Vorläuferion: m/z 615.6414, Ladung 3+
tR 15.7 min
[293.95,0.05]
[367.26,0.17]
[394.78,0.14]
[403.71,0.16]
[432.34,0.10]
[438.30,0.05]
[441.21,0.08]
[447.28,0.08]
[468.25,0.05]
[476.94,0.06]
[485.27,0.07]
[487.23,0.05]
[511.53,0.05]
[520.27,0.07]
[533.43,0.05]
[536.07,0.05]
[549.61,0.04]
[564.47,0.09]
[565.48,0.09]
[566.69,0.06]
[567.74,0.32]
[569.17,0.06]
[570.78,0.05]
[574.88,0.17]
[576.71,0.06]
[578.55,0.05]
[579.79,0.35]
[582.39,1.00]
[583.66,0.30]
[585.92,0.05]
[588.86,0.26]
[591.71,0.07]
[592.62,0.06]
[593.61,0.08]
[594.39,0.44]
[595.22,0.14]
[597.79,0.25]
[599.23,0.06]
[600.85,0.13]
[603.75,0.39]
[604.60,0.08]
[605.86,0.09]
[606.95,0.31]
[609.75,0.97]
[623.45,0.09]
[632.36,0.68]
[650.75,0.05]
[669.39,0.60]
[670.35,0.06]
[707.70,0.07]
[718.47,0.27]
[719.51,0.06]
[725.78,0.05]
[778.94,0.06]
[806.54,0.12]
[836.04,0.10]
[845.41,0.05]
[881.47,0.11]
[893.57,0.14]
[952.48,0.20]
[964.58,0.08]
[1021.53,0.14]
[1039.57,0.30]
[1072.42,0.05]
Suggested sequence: (+229.16)-SDATNYASHSPPVNR (prob. 0.99)
Modified residues: a TMT 6/10/11-plex tag on the N-terminus | Calculated mass: 1843.9016 Da | Error: +0.4 ppm | Explained intensity: 60% | Bonds covered: 9 of 14 | Protein: AMSH-like protease (STAMBPL1, Q96FJ0) | Protein positions: 233-247 | Organism: Homo sapiens
Peak annotations: y7-H2O++ 394.78, y7++ 403.71, b2 432.34, y8-H2O++ 438.30, y8++ 447.28, b7++ 476.94, b8++ 520.27, y10++ 564.47, b9-H2O++ 579.79, y5 582.39, b9++ 588.86, p-H2O+++ 609.75, b10-H2O++ 623.45, b10++ 632.36, y6 669.39, y6 isotope 670.35, b5 718.47, b5 isotope 719.51, b13++ 778.94, y7 806.54, b14++ 836.04, b6 881.47, y8 893.57, b7 952.48, y9 964.58, b8-H2O 1021.53, b8 1039.57

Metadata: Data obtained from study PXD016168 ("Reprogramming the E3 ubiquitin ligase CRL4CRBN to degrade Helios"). Sample source (organism): Homo sapiens. Experimental condition: run type: fraction series; strain: Jurkat; material: cells; health: T-cell acute lymphoblastic leukemia cell line; time: 4 hours; tmt channels: vehicle (DMSO) x3, ALV1 1 µM, ALV2 1 µM; fraction: 17. Proteins were proteolysed with trypsin. Instrument: Orbitrap Fusion Lumos (fragmentation by CID). The fragment scans are low resolution (about ±0.5 m/z).